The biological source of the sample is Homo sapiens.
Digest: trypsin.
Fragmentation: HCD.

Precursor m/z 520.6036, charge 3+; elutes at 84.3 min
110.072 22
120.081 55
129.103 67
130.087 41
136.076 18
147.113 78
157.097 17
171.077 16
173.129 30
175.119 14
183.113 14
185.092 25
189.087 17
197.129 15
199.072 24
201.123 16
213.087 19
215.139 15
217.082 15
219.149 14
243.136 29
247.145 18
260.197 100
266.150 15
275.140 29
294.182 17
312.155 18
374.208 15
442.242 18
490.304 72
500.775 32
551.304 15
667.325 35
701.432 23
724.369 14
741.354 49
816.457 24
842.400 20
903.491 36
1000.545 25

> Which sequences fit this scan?
ESLETPSN[Deamidated]GRIDIK
Reliability: 99%
Runners-up: none in contention

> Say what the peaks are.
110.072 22 none
120.081 55 none
129.103 67 y1-H2O
130.087 41 y1-NH3
136.076 18 none
147.113 78 y1
157.097 17 none
171.077 16 none
173.129 30 none
175.119 14 none
183.113 14 none
185.092 25 none
189.087 17 a2
197.129 15 none
199.072 24 b2-H2O
201.123 16 none
213.087 19 none
215.139 15 none
217.082 15 b2
219.149 14 none
243.136 29 none
247.145 18 none
260.197 100 y2
266.150 15 none
275.140 29 none
294.182 17 none
312.155 18 b3-H2O
374.208 15 none
442.242 18 internal N[Deamidated]GRI
490.304 72 none
500.775 32 y9²⁺
551.304 15 y10²⁺
667.325 35 none
701.432 23 y6
724.369 14 none
741.354 49 none
816.457 24 y7
842.400 20 none
903.491 36 y8
1000.545 25 y9

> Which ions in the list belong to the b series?
b2.

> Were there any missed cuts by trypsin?
1 altogether: after R10.